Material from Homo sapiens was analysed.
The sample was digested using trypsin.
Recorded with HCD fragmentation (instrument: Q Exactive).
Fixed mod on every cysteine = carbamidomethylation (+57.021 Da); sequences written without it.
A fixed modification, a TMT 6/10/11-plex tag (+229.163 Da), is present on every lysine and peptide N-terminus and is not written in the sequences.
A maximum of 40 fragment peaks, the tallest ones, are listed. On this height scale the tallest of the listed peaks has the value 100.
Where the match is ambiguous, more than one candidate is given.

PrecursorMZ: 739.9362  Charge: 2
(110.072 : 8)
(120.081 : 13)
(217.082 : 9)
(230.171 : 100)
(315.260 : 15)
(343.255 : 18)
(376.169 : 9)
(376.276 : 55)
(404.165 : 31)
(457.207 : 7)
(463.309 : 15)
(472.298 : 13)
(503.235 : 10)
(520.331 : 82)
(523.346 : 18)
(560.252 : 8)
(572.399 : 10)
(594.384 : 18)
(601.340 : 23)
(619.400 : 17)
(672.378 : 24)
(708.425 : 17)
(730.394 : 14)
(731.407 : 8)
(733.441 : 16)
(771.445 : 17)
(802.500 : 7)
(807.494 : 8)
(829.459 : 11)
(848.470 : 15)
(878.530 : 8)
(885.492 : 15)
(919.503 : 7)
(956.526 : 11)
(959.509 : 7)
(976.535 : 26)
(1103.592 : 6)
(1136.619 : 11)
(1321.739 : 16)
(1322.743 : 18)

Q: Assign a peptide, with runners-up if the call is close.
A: IEEAVNAFK
Posterior probability: 0.99

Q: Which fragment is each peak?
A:
120.081 → imm(F)
230.171 → tag ion
315.260 → a1
343.255 → b1
376.276 → y1
472.298 → b2
523.346 → y2
594.384 → y3
601.340 → b3
672.378 → b4
708.425 → y4
771.445 → b5
807.494 → y5
878.530 → y6
885.492 → b6
956.526 → b7
1103.592 → b8
1136.619 → y8

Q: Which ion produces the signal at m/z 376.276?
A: Identity of m/z 376.276: y1 - the last residue (K), charge 1+.

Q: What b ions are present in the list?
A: b1, b2, b3, b4, b5, b6, b7 and b8.

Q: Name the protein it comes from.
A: Aspartyl/asparaginyl beta-hydroxylase (ASPH, Q12797), residues 357 to 365.

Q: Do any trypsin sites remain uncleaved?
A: No, none.